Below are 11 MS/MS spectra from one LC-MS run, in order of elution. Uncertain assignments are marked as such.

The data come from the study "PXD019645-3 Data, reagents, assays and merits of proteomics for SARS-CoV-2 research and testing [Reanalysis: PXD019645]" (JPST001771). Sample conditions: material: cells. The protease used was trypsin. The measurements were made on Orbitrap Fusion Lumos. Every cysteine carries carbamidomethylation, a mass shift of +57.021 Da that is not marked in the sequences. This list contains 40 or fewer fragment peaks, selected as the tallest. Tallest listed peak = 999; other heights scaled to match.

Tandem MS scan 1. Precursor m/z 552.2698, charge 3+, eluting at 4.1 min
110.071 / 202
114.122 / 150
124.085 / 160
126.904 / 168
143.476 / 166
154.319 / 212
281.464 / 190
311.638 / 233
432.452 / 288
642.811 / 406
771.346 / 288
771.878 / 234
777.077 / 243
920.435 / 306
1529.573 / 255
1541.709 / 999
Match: LPCNHIFHTSCLR (90%)
Annotation:
1541.709  y12+
642.811  y10++
920.435  y7+
771.346  y12++
311.638  b5++
110.071  imm H

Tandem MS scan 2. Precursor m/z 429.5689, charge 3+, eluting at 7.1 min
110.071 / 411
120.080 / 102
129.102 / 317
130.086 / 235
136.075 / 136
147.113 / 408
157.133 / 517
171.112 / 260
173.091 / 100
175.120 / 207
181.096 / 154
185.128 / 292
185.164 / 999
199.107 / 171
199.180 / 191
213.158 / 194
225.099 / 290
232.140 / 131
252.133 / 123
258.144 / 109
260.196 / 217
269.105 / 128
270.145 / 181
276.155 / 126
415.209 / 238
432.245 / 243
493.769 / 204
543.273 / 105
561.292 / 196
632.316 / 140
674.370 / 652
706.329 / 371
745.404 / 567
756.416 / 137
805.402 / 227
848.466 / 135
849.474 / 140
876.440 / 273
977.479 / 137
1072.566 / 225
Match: LVPTAVYQHMK (99%)
Annotation:
185.164  a2+
110.071  imm H
147.113  y1+
706.329  y5+
129.102  y1-H2O+
876.440  y7+
415.209  y3+
130.086  y1-NH3+
805.402  y6+
213.158  b2+
270.145  int. PTA
977.479  y8+
136.075  imm Y
252.133  int. PTA-H2O
543.273  y4+

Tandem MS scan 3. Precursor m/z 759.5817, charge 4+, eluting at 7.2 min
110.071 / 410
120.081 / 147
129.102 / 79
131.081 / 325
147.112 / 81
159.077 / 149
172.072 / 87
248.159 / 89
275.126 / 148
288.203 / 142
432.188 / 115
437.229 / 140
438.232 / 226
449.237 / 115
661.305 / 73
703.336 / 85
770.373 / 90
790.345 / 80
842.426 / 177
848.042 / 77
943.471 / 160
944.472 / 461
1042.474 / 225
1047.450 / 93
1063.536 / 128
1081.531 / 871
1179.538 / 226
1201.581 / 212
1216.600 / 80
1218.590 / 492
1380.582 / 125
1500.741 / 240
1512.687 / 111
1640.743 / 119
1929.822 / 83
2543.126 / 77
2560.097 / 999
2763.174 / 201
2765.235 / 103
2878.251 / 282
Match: SANGFPYREDEEGAFGEHGSQGTYSNTK (90%)
Annotation:
110.071  imm H
131.081  a2+
1179.538  y11+
1042.474  y10+
2763.174  y25+
159.077  b2+
120.081  imm F
1640.743  y16+
449.237  y4+
1512.687  y14+
770.373  y7+
248.159  y2+
147.112  y1+
129.102  y1-H2O+

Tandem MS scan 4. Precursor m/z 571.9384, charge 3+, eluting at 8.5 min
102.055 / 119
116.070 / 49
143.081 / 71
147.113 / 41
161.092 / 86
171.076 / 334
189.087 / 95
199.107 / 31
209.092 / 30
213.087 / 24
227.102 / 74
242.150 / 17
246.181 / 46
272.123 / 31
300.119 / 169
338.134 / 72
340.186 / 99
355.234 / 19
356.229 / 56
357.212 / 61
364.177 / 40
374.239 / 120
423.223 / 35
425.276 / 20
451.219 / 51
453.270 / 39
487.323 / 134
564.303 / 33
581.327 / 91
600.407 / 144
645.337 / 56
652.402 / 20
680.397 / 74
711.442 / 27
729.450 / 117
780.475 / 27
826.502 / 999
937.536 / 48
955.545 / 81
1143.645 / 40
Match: QERPEWQDPELMR (60%)
Annotation:
102.055  imm E
645.337  y5+

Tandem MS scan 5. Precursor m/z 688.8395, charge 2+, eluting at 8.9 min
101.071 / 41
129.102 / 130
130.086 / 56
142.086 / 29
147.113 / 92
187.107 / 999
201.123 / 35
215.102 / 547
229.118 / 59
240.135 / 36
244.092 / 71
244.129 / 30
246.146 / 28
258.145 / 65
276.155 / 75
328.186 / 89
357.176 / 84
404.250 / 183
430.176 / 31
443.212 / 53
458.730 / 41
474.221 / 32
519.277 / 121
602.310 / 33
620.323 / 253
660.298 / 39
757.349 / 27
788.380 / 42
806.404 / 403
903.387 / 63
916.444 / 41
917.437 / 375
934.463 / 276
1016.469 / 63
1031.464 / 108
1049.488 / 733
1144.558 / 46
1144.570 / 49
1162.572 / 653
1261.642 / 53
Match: DVLDQWTDKEK (99%)
Annotation:
187.107  a2+
1049.488  y8+
1162.572  y9+
215.102  b2+
806.404  y6+
917.437  y7-NH3+
934.463  y7+
620.323  y5+
404.250  y3+
129.102  y1-H2O+
519.277  y4+
147.113  y1+
328.186  b3+
357.176  int. LDQ
276.155  y2+
244.092  int. DQ
258.145  y2-H2O+
229.118  int. LD
130.086  y1-NH3+
1261.642  y10+
443.212  b4+
1144.558  y9-H2O+
101.071  imm Q
916.444  y7-H2O+
458.730  y7-H2O++
201.123  int. LD-CO
602.310  y5-H2O+
474.221  int. TDKE
244.129  int. DK
757.349  b6+

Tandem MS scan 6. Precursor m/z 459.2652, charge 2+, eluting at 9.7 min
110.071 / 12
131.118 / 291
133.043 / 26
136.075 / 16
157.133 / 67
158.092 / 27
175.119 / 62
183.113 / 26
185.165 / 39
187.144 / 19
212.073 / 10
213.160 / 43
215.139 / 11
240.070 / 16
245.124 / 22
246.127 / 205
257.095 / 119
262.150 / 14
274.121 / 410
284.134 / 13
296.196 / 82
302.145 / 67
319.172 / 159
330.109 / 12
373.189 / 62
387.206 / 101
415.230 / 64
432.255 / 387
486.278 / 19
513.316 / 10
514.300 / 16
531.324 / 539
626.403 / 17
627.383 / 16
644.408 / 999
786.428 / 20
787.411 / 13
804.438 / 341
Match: LCLVIGSR (99%)
Annotation:
644.408  y6+
531.324  y5+
274.121  b2+
432.255  y4+
804.438  y7+
246.127  a2+
319.172  y3+
387.206  b3+
302.145  y3-NH3+
415.230  y4-NH3+
175.119  y1+
373.189  int. CLV
213.160  int. LV
185.165  int. LV-CO
158.092  y1-NH3+
133.043  imm C(cam)
245.124  y2-NH3+
786.428  y7-H2O+
486.278  b4+
626.403  y6-H2O+
514.300  y5-NH3+
627.383  y6-NH3+
262.150  y2+
787.411  y7-NH3+
513.316  y5-H2O+

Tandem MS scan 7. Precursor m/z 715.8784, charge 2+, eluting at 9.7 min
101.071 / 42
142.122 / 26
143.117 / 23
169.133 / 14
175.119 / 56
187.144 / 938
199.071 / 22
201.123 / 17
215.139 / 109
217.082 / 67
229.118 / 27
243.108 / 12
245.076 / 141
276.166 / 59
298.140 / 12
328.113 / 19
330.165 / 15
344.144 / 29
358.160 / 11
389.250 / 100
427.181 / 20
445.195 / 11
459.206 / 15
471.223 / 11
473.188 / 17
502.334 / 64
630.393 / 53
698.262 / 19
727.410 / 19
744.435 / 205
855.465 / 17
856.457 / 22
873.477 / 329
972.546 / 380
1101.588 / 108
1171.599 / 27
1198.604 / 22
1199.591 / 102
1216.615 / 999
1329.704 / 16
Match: TVEEVVVERNEK (90%)
Annotation:
972.546  y8+
873.477  y7+
1101.588  y9+
856.457  y7-NH3+
855.465  y7-H2O+
201.123  b2+
1329.704  y11+
459.206  b4+
330.165  b3+
358.160  int. VEE

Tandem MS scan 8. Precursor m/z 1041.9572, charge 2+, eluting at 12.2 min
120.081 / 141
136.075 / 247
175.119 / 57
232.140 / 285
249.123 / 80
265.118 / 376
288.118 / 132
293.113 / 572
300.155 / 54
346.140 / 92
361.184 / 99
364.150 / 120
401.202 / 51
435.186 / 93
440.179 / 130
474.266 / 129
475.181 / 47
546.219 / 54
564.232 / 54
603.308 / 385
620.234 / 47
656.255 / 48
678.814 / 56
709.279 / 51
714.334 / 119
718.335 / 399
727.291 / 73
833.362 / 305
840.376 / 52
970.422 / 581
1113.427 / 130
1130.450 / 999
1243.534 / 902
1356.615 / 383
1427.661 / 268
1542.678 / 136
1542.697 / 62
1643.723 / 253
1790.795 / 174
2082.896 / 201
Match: YEFTDALLCHDDELEGR (99%)
Annotation:
1130.450  y9+
1243.534  y10+
970.422  y8+
293.113  b2+
718.335  y6+
603.308  y5+
1356.615  y11+
265.118  a2+
833.362  y7+
232.140  y2+
1427.661  y12+
1643.723  y14+
136.075  imm Y
2082.896  parent+
1790.795  y15+
120.081  imm F
1542.678  y13+
288.118  int. TDA
1113.427  y9-NH3+
440.179  b3+
474.266  y4+
364.150  int. FTD
714.334  y12++
361.184  y3+
435.186  int. FTDA
346.140  int. FTD-H2O
249.123  int. FT
727.291  b6+
175.119  y1+
678.814  y11++
300.155  int. DAL
840.376  b7+
401.202  int. TDAL
709.279  b6-H2O+
656.255  b5+

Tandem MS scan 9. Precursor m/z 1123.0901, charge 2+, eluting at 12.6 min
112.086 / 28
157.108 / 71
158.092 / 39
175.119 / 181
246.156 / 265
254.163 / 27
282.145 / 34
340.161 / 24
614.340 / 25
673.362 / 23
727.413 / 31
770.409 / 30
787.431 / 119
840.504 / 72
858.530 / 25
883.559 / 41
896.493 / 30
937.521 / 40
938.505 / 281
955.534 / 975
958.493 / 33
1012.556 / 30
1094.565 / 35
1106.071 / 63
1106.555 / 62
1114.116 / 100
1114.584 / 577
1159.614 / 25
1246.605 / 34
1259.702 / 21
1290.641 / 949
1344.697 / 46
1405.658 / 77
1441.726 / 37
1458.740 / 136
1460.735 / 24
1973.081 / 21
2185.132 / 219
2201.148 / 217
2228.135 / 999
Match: RPVGGFLLDGFQGNPTTLEAR (95%)
Annotation:
955.534  b9+
1290.641  y12+
1114.584  parent-NH3++
938.505  b9-NH3+
246.156  y2+
175.119  y1+
1458.740  b14+
787.431  y7+
1405.658  y13+
840.504  b8+
157.108  y1-H2O+
1344.697  b13+
937.521  b9-H2O+
158.092  y1-NH3+
1441.726  b14-NH3+
958.493  y9+
770.409  y7-NH3+
1012.556  b10+
112.086  imm R-NH3
254.163  b2+
1159.614  b11+
614.340  b6+

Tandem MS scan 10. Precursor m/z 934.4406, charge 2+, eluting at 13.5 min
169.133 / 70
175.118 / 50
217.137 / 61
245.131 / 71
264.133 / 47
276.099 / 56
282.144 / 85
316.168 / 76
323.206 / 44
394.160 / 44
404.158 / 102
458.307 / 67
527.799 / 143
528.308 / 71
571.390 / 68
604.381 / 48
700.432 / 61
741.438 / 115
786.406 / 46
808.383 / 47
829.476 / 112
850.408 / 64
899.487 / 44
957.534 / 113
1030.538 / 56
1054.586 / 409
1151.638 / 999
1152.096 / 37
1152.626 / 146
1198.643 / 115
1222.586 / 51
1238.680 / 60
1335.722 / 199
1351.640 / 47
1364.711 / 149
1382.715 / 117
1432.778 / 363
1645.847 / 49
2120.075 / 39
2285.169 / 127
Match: M(+15.99)QQLEQMLTALDQM(+15.99)R (80%); else M(+15.99)QQLEQM(+15.99)LTALDQMR (5%)
Positional isomers that this scan does not fully resolve.
Annotation, assuming the first:
404.158  b3+
850.408  y7+
1030.538  y9-CH4SO+
276.099  b2+
1222.586  y10+
175.118  y1+
1351.640  y11+
786.406  y7-CH4SO+
899.487  y8-CH4SO+

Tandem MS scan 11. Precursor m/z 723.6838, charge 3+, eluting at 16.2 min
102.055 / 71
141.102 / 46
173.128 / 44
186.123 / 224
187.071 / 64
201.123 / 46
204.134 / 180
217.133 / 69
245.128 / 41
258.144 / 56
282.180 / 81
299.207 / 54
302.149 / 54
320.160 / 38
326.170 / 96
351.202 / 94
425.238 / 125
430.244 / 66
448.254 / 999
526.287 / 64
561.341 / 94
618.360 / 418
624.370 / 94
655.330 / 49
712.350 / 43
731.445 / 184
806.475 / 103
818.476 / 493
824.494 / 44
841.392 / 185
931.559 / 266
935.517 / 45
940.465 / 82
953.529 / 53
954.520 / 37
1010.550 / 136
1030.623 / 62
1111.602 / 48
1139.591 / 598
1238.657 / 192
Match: AMSYHNYVLELAQELMEK (60%)
Annotation:
940.465  y15++
102.055  imm E
258.144  y2-H2O+